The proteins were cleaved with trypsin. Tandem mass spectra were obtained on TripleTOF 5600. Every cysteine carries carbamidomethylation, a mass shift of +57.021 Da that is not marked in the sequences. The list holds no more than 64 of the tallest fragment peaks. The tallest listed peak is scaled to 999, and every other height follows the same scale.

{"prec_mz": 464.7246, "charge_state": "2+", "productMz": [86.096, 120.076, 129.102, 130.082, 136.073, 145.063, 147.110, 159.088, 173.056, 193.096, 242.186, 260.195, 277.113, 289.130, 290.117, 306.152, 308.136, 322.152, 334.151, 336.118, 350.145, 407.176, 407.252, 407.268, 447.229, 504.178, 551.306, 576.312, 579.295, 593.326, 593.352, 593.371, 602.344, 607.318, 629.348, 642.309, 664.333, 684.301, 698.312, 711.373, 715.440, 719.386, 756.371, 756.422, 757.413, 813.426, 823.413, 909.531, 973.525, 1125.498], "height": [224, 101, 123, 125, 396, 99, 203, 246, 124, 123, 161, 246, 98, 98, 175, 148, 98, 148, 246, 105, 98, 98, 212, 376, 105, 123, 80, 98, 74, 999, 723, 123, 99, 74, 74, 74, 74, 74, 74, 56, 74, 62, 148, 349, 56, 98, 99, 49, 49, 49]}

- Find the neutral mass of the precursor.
  Applying (m/z − 1.00728) × 2 yields 927.435 Da.

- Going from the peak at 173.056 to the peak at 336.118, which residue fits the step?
  The step is 163.062; tyrosine (Y) has residue mass 163.063 and matches it.

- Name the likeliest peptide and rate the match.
  DGYWFLK [0.99]

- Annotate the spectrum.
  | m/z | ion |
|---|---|
| 86.096 | L/I immonium |
| 129.102 | y1-H2O |
| 145.063 | a2 |
| 147.110 | y1 |
| 173.056 | b2 |
| 242.186 | y2-H2O |
| 260.195 | y2 |
| 336.118 | b3 |
| 407.268 | y3 |
| 504.178 | b4-H2O |
| 576.312 | y4-NH3 |
| 593.352 | y4 |
| 756.422 | y5 |
| 813.426 | y6 |

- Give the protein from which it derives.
  Disks large-associated protein 4 (DLGAP4, Q9Y2H0), residues 803 to 809.

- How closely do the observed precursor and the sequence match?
  The calculated m/z is 464.7318, so the error is -15.5 ppm.

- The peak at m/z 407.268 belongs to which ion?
  m/z 407.268 is due to y3, that is, the last 3 residues (FLK), charge 1+.

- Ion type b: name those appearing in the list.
  b2 and b3.